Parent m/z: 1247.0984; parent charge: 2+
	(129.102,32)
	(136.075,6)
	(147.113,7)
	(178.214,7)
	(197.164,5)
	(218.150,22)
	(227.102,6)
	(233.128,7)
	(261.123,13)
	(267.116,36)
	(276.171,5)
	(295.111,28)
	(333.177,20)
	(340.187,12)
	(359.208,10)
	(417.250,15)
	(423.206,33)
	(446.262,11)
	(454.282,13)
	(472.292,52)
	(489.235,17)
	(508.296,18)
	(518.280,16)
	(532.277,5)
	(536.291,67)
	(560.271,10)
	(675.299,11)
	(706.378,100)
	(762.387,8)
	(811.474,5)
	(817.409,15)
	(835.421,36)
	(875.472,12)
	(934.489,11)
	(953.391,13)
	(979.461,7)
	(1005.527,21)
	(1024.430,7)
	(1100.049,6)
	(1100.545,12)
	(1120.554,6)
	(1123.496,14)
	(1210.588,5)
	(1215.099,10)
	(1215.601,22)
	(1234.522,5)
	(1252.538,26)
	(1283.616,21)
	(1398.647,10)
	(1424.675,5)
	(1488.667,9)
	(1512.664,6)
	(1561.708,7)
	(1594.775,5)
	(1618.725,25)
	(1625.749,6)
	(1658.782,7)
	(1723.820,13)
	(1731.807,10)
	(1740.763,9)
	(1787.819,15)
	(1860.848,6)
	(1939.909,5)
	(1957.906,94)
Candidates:
1. M[Oxidation]FKLPELGYDYDAVEPYIDAK (99%)
Elemental formula: C116H169N23O36S; Intensity explained: 88%; Backbone bonds with an ion: 18 of 20; Neutral mass: 2492.182 Da; Order not fixed by the main ion series: M1-F2, P16-Y17
Fragment assignments: 147.113 y(1); 218.150 y(2); 333.177 y(3); 446.262 y(4); 706.378 y(6); 835.421 y(7); 934.489 y(8); 1005.527 y(9); 1120.554 y(10); 1283.616 y(11); 1398.647 y(12); 1561.708 y(13); 1618.725 y(14); 1731.807 y(15); 1860.848 y(16); 1957.906 y(17); 979.461 y(17)^2; 1100.049 y(19)^2; 295.111 b(2); 423.206 b(3); 536.291 b(4); 762.387 b(6); 875.472 b(7); 1210.588 b(10); 1488.667 b(12); 1658.782 b(14); 1787.819 b(15); 129.102 y(1)-H2O; 817.409 y(7)-H2O; 1939.909 y(17)-H2O; 359.208 b(3)-CH4SO; 472.292 b(4)-CH4SO; 518.280 b(4)-H2O; 811.474 b(7)-CH4SO; 1424.675 b(12)-CH4SO; 1594.775 b(14)-CH4SO; 1723.820 b(15)-CH4SO; 267.116 a(2); 508.296 a(4); 1215.099 prec-CH4SO^2; 227.102 PE internal; 233.128 PY-CO internal; 261.123 PY internal; 276.171 FK internal; 340.187 LPE internal; 489.235 VEPY internal; 560.271 PELGY internal; 675.299 PELGYD internal; 136.075 Y immonium; 1100.545 y(19)^2 isotope; 1215.601 prec-CH4SO^2 isotope

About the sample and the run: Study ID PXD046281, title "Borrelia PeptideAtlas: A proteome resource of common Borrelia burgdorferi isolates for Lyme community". The analysed material came from Borreliella burgdorferi. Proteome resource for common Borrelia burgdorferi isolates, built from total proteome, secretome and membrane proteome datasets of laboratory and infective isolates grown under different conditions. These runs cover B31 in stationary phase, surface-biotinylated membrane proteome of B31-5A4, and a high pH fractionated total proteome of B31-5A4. Sample details: run type: fraction series; strain: B31-5A4; extract: total proteome, high pH reversed-phase fractionation; fraction: fraction 1.